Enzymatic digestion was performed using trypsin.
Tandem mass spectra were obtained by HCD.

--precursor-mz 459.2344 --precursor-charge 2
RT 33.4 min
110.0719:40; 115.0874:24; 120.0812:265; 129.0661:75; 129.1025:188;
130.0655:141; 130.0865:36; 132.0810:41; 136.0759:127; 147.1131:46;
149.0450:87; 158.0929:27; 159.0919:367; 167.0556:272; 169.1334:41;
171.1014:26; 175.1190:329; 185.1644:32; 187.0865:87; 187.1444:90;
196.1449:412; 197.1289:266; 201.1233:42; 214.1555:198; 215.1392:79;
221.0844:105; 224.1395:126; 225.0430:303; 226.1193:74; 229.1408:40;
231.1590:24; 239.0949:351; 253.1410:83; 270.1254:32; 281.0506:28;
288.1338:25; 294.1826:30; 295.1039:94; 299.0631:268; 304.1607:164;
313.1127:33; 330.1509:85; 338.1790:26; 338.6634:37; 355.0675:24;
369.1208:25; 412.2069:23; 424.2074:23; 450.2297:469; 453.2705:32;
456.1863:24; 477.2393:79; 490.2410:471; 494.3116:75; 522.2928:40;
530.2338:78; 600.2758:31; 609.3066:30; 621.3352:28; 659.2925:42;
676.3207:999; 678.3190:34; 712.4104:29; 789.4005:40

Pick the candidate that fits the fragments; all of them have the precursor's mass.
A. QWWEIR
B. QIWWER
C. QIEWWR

B; QIWWER. b and y ions with a match: 2 for A, 6 for B and 4 for C.

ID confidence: 99%
Fragment matches: y4 (676.3207), y3 (490.2410), p-H2O^2 (450.2297), Imm-W (159.0919), y1 (175.1190), a2 (214.1555), y2 (304.1607), b2-H2O (224.1395), y4-NH3^2 (330.1509), y4-NH3 (659.2925), y5 (789.4005), y4^2 (338.6634), y1-NH3 (158.0929)